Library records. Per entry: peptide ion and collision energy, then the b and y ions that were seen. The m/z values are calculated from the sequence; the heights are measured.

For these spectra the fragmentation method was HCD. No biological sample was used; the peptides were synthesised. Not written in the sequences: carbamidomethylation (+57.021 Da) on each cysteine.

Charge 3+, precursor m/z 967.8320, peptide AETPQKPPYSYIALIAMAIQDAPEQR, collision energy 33
529.273:9999 "y4"
600.310:6952 "y5"
723.867:4943 "b13++"
843.396:4545 "y7"
956.480:4450 "y8"
715.337:3830 "y6"
1229.594:3669 "y11"
1027.517:3554 "y9"
1158.557:3205 "y10"
688.348:2995 "b12++"
303.178:2351 "y2"
780.409:2153 "b14++"
631.806:1836 "b11++"
175.119:1391 "y1"
1262.605:1265 "b11"
655.341:1251 "b6"
1342.678:1095 "y12"
1446.726:1047 "b13"
872.469:986 "b16++"
836.951:969 "b15++"
302.135:946 "b3"
201.087:846 "b2"
1559.810:699 "b14"
1099.542:632 "b10"
527.246:542 "b5"
550.275:533 "b10++"
358.172:441 "y6++"
1526.800:408 "y14"
1375.689:396 "b12"
1455.762:285 "y13"
1012.510:270 "b9"
432.220:252 "y3"
671.843:193 "y12++"

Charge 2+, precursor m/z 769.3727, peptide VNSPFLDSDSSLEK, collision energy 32
880.389:9999 "y8"
993.474:9838 "y9"
1237.595:8969 "y11"
619.301:7314 "y11++"
214.119:7187 "b2"
1140.542:5771 "y10"
765.362:4721 "y7"
1324.627:3427 "y12"
301.151:3320 "b3"
563.304:2484 "y5"
662.817:2123 "y12++"
678.330:1271 "y6"
276.155:1179 "y2"
147.113:1007 "y1"
389.239:895 "y3"
476.271:818 "y4"
1438.670:406 "y13"
570.775:388 "y10++"
545.272:148 "b5"
658.356:124 "b6"

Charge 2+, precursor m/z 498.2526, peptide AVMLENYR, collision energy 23
825.392:9999 "y6"
413.200:6547 "y6++"
694.352:4978 "y5"
581.268:4091 "y4"
171.113:4072 "b2"
302.153:1919 "b3"
452.225:917 "y3"
462.734:485 "y7++"
415.237:482 "b4"
338.182:183 "y2"
347.680:156 "y5++"
175.119:140 "y1"
544.280:135 "b5"
924.461:71 "y7"
821.386:25 "b7"
658.323:19 "b6"

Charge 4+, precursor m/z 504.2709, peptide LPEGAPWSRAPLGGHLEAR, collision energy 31
516.279:9999 "y14+++"
773.916:5566 "y14++"
634.331:4428 "y18+++"
558.966:3667 "y16+++"
601.980:3628 "y17+++"
488.283:2489 "y4"
837.945:2013 "y16++"
246.156:1675 "y2"
375.199:1474 "y3"
725.389:1452 "y13++"
211.144:1446 "b2"
739.385:998 "y7"
632.349:929 "y12++"
313.174:914 "y5++"
902.466:845 "y17++"
539.958:834 "y15+++"
475.264:728 "y9++"
175.119:637 "y1"
809.434:612 "y15++"
625.342:595 "y5"
682.363:575 "y6"
370.196:574 "y7++"
483.928:467 "y13+++"
852.469:360 "y8"
341.685:343 "y6++"
340.187:316 "b3"
533.277:315 "b10++"
509.600:261 "b15+++"

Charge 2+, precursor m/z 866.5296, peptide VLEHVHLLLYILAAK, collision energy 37
147.113:9999 "y1"
527.824:9154 "b9++"
471.282:6855 "b8++"
1054.641:6547 "b9"
578.330:6249 "b5"
479.261:5786 "b4"
289.187:5668 "y3"
828.473:4448 "b7"
218.150:4328 "y2"
609.356:4284 "b10++"
402.271:4038 "y4"

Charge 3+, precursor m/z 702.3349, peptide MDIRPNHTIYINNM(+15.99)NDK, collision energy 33
483.235:9999 "b8++"
432.711:5810 "b7++"
1027.451:5595 "y8"
864.388:4877 "y7"
864.414:4877 "b7"
751.304:3852 "y6"
727.356:3225 "b6"
539.777:2983 "b9++"
621.308:2219 "b10++"
1140.535:2038 "y9"
865.411:1678 "b14++"
637.261:1564 "y5"
147.113:1537 "y1"
376.183:1315 "y3"
262.140:1233 "y2"
1241.583:882 "y10"
247.075:881 "b2"
523.218:788 "y4"
516.260:746 "b4"
965.462:723 "b8"
1078.546:643 "b9"
734.872:528 "b12++"
677.850:474 "b11++"
791.893:442 "b13++"
514.229:368 "y8++"
987.479:367 "y16++"
922.433:248 "b15++"
1354.694:217 "b11"
929.965:212 "y15++"